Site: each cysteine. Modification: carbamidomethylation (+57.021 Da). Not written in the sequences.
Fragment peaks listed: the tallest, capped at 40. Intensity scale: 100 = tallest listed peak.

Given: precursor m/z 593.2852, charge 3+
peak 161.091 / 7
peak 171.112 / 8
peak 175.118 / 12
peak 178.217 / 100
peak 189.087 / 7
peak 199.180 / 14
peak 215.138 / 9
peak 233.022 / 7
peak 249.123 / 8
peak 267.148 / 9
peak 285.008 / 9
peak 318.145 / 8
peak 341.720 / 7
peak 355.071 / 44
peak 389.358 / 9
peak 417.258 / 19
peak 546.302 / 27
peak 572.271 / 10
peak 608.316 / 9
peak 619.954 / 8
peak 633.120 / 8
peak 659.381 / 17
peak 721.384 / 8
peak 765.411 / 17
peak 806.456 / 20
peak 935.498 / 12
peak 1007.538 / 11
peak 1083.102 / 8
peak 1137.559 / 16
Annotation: 175.118 -> y1 +R; 417.258 -> y2 +K[+114.0429]; 546.302 -> y3 +E; 659.381 -> y4 +I; 806.456 -> y5 +F; 935.498 -> y6 +E; 1137.559 -> y8 +SD; 189.087 -> b2 +ST; 318.145 -> b3-H2O; 161.091 -> a2
Proposed sequence: STFFGTSDEFIEK[+114.0429]R, 99%
Mods: a diglycine remnant of ubiquitin on K13 | Chemical formula: C79H116N20O27 | Intensity explained: 33% | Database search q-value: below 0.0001 | Taxon: Homo sapiens | Stretches of unproven order: S1-T2, F3-T6, S7-D8

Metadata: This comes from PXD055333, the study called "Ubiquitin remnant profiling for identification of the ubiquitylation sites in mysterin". Organism of origin: Homo sapiens. Sample conditions: strain: HEK293T; material: cells; genotype: mysterin RING finger mutant (H4014N) overexpression; extract: K-ε-GG ubiquitin remnant peptide enrichment. Proteins were proteolysed with trypsin. Spectra were recorded on Orbitrap Fusion Lumos using HCD fragmentation.